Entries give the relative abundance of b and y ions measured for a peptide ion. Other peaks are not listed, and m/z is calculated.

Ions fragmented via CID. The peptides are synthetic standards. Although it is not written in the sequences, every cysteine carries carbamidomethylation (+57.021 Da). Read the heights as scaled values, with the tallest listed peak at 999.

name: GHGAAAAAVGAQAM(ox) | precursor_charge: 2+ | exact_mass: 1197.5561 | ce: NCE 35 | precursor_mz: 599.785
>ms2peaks
237.090: 220 = y2+
252.109: 20 = b3+
323.146: 30 = b4+
365.149: 110 = y3+
382.196: 10 = b10++
394.183: 50 = b5+
436.186: 50 = y4+
465.220: 150 = b6+
481.744: 90 = b12++
493.208: 709 = y5+
517.262: 160 = b13++
536.258: 250 = b7+
571.275: 30 = y13++
592.276: 420 = y6+
607.295: 150 = b8+
663.313: 220 = y7+
706.363: 999 = b9+
734.350: 120 = y8+
763.385: 110 = b10+
805.387: 60 = y9+
834.422: 270 = b11+
876.424: 30 = y10+
947.461: 10 = y11+
962.480: 360 = b12+
1033.517: 300 = b13+
$$$$

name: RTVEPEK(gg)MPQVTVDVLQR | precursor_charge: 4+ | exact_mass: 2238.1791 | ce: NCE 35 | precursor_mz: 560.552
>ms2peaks
175.119: 40 = y1+
208.634: 20 = y3++
243.637: 20 = b4++
258.156: 40 = b2+
292.164: 10 = b5++
303.178: 180 = y2+
315.682: 50 = y5++
356.685: 90 = b6++
357.224: 70 = b3+
365.216: 90 = y6++
394.869: 10 = b9+++
415.740: 110 = y7++
416.262: 500 = y3+
437.556: 140 = b10+++
465.274: 110 = y8++
470.578: 250 = b11+++
477.754: 60 = b7++
486.267: 300 = b4+
504.261: 589 = b12+++
509.949: 30 = y12+++
515.330: 170 = y4+
529.304: 40 = y9++
537.284: 230 = b13+++
543.274: 340 = b8++
552.963: 40 = y13+++
575.626: 150 = b14+++
577.830: 120 = y10++
585.314: 90 = y14+++
591.800: 30 = b9++
608.649: 330 = b15+++
628.328: 40 = y15+++
630.357: 999 = y5+
643.350: 50 = y11++
646.344: 240 = b16+++
655.830: 440 = b10++
661.351: 100 = y16+++
689.030: 70 = b17+++
695.033: 20 = y17+++
705.364: 549 = b11++
712.362: 70 = b6+
729.425: 260 = y6+
755.888: 410 = b12++
764.419: 50 = y12++
805.422: 120 = b13++
828.941: 20 = y13++
830.473: 170 = y7+
862.935: 300 = b14++
877.467: 30 = y14++
912.470: 210 = b15++
929.541: 30 = y8+
$$$$

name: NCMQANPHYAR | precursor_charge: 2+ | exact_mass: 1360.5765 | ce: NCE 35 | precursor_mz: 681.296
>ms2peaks
246.156: 80 = y2+
275.081: 210 = b2+
379.191: 20 = y6++
406.121: 140 = b3+
409.219: 200 = y3+
477.189: 20 = b8++
534.180: 130 = b4+
544.259: 110 = y9++
546.278: 140 = y4+
558.721: 30 = b9++
594.240: 60 = b10++
605.217: 170 = b5+
624.274: 200 = y10++
643.331: 999 = y5+
719.260: 210 = b6+
757.374: 400 = y6+
816.313: 30 = b7+
828.411: 410 = y7+
953.372: 160 = b8+
956.470: 300 = y8+
1087.510: 260 = y9+
1116.435: 160 = b9+
1187.472: 90 = b10+
$$$$

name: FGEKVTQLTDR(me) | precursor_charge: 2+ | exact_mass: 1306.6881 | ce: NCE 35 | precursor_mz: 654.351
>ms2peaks
189.135: 50 = y1+
205.097: 30 = b2+
304.162: 30 = y2+
334.140: 80 = b3+
405.209: 100 = y3+
462.235: 150 = b4+
487.785: 200 = y8++
518.293: 130 = y4+
552.306: 70 = y9++
560.288: 30 = b10++
561.303: 420 = b5+
580.817: 140 = y10++
646.352: 549 = y5+
662.351: 20 = b6+
747.400: 999 = y6+
790.409: 60 = b7+
846.468: 579 = y7+
903.493: 60 = b8+
974.563: 80 = y8+
1004.541: 40 = b9+
1103.605: 10 = y9+
1119.568: 150 = b10+
1160.627: 30 = y10+
$$$$

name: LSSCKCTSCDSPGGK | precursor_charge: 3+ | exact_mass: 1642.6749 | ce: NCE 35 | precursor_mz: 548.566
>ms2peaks
201.123: 70 = b2+
358.208: 40 = y4+
360.653: 40 = y7++
404.169: 30 = y8++
419.183: 20 = b7++
445.241: 110 = y5+
448.186: 20 = b4+
454.693: 20 = y9++
462.699: 30 = b8++
534.708: 30 = y10++
542.715: 10 = b9++
560.267: 90 = y6+
598.755: 60 = y11++
600.228: 30 = b10++
678.771: 100 = y12++
720.298: 150 = y7+
722.287: 999 = y13++
749.292: 20 = b14++
765.803: 390 = y14++
807.330: 50 = y8+
837.359: 10 = b7+
924.391: 20 = b8+
$$$$

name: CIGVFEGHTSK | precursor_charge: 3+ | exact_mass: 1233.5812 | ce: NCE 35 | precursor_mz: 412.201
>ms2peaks
147.113: 20 = y1+
234.145: 20 = y2+
236.629: 20 = y4++
265.140: 100 = y5++
274.122: 140 = b2+
329.661: 20 = y6++
331.143: 40 = b3+
335.193: 50 = y3+
403.196: 270 = y7++
430.212: 40 = b4+
450.705: 20 = b8++
452.730: 70 = y8++
472.251: 220 = y4+
481.241: 999 = y9++
501.229: 30 = b9++
529.273: 120 = y5+
537.783: 50 = y10++
544.745: 20 = b10++
577.280: 20 = b5+
658.315: 60 = y6+
805.384: 70 = y7+
$$$$

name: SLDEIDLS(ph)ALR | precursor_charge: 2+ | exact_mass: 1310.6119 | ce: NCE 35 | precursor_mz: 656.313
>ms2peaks
201.123: 90 = b2+
288.203: 130 = y2+
316.150: 170 = b3+
320.165: 20 = y5++
359.240: 380 = y3+
377.678: 10 = y6++
434.220: 50 = y7++
445.193: 240 = b4+
498.742: 90 = y8++
526.238: 599 = y4+
556.255: 210 = y9++
558.277: 490 = b5+
612.797: 320 = y10++
639.323: 999 = y5+
673.304: 150 = b6+
754.349: 899 = y6+
786.388: 170 = b7+
867.434: 430 = y7+
953.386: 20 = b8+
996.476: 110 = y8+
1024.423: 40 = b9+
1111.503: 420 = y9+
1137.508: 80 = b10+
$$$$

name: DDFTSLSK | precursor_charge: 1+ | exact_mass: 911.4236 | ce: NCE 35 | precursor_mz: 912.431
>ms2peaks
347.229: 90 = y3+
378.130: 60 = b3+
434.261: 180 = y4+
479.177: 80 = b4+
535.309: 130 = y5+
566.209: 70 = b5+
679.293: 110 = b6+
682.377: 999 = y6+
766.325: 130 = b7+
797.404: 460 = y7+
$$$$

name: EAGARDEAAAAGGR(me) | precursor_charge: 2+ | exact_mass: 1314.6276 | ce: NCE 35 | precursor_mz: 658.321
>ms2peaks
189.135: 10 = y1+
303.178: 20 = y3+
374.215: 50 = y4+
445.252: 80 = y5+
485.247: 70 = b5+
494.252: 20 = y10++
516.289: 80 = y6+
529.771: 20 = y11++
558.281: 60 = y12++
564.257: 20 = b13++
587.326: 200 = y7+
593.800: 999 = y13++
600.274: 190 = b6+
716.369: 190 = y8+
729.316: 110 = b7+
800.353: 20 = b8+
831.396: 160 = y9+
871.390: 30 = b9+
942.428: 40 = b10+
1013.465: 70 = b11+
1070.486: 30 = b12+
1127.508: 100 = b13+
$$$$